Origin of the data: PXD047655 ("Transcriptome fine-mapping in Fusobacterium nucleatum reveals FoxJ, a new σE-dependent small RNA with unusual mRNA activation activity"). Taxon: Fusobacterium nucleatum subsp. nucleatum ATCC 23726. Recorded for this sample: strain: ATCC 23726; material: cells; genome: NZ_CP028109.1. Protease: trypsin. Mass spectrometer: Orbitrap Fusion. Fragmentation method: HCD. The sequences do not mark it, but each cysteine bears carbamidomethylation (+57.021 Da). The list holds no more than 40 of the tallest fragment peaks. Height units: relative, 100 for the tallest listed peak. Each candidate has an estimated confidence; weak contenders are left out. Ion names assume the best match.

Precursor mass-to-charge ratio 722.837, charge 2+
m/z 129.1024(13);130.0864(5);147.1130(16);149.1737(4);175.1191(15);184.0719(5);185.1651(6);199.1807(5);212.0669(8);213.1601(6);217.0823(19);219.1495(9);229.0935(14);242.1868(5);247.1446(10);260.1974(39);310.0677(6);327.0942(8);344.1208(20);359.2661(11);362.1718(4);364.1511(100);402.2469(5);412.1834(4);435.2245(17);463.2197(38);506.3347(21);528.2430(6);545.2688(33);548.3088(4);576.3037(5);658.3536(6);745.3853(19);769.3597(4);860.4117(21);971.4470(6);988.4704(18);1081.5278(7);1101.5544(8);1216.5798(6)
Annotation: {"y1 +R": 175.1191, "y5": 545.2688, "y6 +L": 658.3536, "y7 +S": 745.3853, "y8 +D": 860.4117, "y9 +Q": 988.4704, "y10 +L": 1101.5544, "y11 +D": 1216.5798, "b2 +NN": 229.0935, "b3 +D": 344.1208, "y5-NH3": 528.2430, "y9-NH3": 971.4470, "b2-NH3": 212.0669, "b3-NH3": 327.0942}
Sequences that fit: {"NNDLQDSLPSADR": "99%"}
Modifications: none
Molecular formula: C57H93N19O25
Calculated monoisotopic mass: 1443.6590 Da
Explained intensity: 34%
Bond coverage: 8 of 12
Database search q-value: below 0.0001
Source protein: ABC transporter, ATP-binding protein (lmrA, D5RAK7)
Protein positions: 303-315
Species: Fusobacterium nucleatum
Residues whose order the peaks leave open: P9-D12